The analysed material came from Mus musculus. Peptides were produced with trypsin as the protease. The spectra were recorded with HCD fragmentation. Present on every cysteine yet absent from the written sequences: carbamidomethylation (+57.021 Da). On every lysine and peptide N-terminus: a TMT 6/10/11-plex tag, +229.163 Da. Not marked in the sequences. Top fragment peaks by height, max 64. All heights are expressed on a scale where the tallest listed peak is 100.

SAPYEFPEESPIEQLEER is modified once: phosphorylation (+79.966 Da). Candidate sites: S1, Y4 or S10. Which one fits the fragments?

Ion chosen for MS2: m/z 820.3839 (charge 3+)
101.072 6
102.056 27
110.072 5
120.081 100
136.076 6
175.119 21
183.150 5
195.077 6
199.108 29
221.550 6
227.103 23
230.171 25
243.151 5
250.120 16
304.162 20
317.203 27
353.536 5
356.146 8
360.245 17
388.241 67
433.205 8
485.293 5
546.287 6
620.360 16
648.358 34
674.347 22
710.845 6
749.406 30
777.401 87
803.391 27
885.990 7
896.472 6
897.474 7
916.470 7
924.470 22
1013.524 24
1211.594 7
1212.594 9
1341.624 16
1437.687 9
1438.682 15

Putting the modification on S10 matches b4 at 648.358, b5 at 777.401 and b6 at 924.470; putting it on Y4 does not. The fragment evidence, b2 at 388.241, b4 at 648.358 and b5 at 777.401, agrees with S10 but not with S1. The residue carrying it is S10: SAPYEFPEES(+79.97)PIEQLEER.

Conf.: 99%
Ion assignments:
- immonium Q, 101.072
- immonium E, 102.056
- immonium F, 120.081
- immonium Y, 136.076
- y1, 175.119
- internal PE-CO, 199.108
- internal PE, 227.103
- whole tag, 230.171
- y2, 304.162
- b1, 317.203
- internal PEE, 356.146
- a2, 360.245
- b2, 388.241
- y3, 433.205
- b3, 485.293
- y4, 546.287
- a4, 620.360
- b4, 648.358
- y5, 674.347
- a5, 749.406
- b5, 777.401
- y6, 803.391
- a6, 896.472
- a6 M+1, 897.474
- y7, 916.470
- b6, 924.470
- y8, 1013.524
- y10-H3PO4, 1211.594
- y10-H3PO4 M+1, 1212.594
- y12-H3PO4, 1437.687
- y12-H3PO4 M+1, 1438.682